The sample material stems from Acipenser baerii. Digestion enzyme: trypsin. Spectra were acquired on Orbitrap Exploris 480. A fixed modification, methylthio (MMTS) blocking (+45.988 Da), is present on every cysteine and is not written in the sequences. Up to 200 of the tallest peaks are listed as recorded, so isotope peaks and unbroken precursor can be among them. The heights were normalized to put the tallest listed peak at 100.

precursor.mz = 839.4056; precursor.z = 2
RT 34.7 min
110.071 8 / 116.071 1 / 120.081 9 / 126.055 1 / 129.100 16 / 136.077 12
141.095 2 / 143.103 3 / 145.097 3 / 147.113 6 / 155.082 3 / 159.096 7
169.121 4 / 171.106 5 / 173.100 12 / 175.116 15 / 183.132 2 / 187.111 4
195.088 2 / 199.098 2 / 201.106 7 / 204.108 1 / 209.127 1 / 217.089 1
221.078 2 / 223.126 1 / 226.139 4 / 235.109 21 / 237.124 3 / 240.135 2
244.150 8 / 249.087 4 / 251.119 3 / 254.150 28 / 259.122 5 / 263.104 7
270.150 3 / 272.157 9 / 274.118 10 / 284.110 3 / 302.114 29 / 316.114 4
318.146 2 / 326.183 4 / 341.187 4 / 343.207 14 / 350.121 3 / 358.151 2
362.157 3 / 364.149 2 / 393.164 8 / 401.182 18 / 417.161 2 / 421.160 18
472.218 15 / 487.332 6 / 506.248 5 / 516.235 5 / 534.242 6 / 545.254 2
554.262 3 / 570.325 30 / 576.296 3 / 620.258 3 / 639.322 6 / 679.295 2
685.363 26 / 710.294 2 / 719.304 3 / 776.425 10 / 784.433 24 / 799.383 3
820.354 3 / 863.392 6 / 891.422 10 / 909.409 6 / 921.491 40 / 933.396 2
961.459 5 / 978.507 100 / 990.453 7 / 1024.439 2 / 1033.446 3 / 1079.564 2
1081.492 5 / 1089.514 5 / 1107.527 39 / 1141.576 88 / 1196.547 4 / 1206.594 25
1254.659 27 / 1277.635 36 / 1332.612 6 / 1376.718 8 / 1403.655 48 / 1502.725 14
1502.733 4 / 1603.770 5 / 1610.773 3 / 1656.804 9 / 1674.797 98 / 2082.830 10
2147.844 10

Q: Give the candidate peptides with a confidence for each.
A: {"DWVAVESDSSDALKR": 0.99}

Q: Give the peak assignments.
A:
- 1107.527: y10
- 1277.635: y12
- 302.114: b2
- 1206.594: y11
- 401.182: b3
- 175.116: y1
- 472.218: b4
- 274.118: a2
- 776.425: y7
- 1376.718: y13
- 487.332: y4
- 639.322: y12²⁺
- 1089.514: y10-H2O
- 961.459: y9-NH3
- 554.262: y10²⁺
- 545.254: y10-H2O²⁺

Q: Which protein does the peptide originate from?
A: Cytosolic non-specific dipeptidase (EOD39_5334, A0A444UEK5, Acipenser ruthenus), residues 854 to 868 (other genes whose proteins hold it: 1).

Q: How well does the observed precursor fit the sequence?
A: Theoretical m/z = 839.4076, thus error = -2.3 ppm.